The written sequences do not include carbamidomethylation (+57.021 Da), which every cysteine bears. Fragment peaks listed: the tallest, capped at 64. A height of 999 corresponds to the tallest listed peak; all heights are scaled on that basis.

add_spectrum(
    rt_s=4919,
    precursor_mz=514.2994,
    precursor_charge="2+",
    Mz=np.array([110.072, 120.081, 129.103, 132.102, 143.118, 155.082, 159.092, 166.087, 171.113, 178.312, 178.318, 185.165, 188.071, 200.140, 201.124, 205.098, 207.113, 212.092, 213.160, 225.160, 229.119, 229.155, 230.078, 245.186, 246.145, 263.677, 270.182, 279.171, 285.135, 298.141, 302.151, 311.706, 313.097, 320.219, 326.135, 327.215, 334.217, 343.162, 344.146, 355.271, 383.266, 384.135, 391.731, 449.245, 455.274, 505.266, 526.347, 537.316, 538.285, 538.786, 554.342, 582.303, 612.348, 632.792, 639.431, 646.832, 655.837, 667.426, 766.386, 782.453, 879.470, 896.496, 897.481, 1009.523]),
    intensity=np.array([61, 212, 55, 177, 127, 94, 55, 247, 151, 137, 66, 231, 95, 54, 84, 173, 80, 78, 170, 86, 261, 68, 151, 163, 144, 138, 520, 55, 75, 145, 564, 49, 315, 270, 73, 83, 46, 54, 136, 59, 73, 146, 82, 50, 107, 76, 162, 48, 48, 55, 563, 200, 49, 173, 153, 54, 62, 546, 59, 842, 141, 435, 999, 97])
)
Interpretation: GLRQVLDNL (0.99)
Modified residues: none; Elemental formula: C44H78N14O14; Mass error: +2.0 ppm; Cleavages seen: 7 of 8; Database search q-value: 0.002; Species: Homo sapiens; Neutral mass: 1026.584 Da; Specificity: one end was not made by the enzyme; Stretches of unproven order: G1-L2
Annotated peaks: 782.45 = b7; 554.34 = b5; 667.43 = b6; 896.50 = b8; 229.12 = y2-NH3; 132.10 = y1; 526.35 = a5; 639.43 = a6; 171.11 = b2; 246.15 = y2; 879.47 = b8-NH3; 344.15 = y3-NH3; 143.12 = a2; 455.27 = b4; 327.22 = b3; 391.73 = b7²⁺; 343.16 = y3-H2O; 537.32 = b5-NH3; 334.22 = b6²⁺

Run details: Sample origin: Homo sapiens. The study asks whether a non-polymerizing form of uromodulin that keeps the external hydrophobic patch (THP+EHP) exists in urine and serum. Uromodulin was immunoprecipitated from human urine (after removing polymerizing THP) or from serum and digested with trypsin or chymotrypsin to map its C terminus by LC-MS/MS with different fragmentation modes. Experimental condition: method: Orbitrap Fusion Lumos, chymotrypsin digest, EThcD. Proteolysis: chymotrypsin. These are HCD spectra.